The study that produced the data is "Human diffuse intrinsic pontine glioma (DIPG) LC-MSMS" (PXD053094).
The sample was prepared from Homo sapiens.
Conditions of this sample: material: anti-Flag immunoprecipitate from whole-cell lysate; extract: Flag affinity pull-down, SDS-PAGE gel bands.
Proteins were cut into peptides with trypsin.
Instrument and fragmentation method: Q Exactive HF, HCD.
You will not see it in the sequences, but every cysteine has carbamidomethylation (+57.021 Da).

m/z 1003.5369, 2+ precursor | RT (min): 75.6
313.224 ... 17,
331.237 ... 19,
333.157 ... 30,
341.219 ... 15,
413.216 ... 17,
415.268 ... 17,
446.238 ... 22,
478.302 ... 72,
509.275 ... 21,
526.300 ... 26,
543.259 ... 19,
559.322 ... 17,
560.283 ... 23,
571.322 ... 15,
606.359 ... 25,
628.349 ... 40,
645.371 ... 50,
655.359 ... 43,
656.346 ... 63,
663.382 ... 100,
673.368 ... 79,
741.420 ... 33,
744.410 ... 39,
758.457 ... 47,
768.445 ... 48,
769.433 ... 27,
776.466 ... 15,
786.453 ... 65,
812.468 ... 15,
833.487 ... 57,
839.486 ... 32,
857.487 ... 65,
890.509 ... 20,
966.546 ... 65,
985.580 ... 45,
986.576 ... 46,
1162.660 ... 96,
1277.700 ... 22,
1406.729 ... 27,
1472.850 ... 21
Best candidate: AAISSGIEDPVPTLHLTER
Estimated confidence: 90%
Modifications: none | Elemental formula: C87H144N24O30 | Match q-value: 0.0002 | Neutral mass: 2005.059 Da | Order not fixed by the main ion series: A1-I7, P10-V11, P12-T13, H15-R19
Identified fragments: y(5)+ = 655.359, y(6)+ = 768.445, y(8)+ = 966.546, y(10)+ = 1162.660, y(11)+ = 1277.700, y(12)+ = 1406.729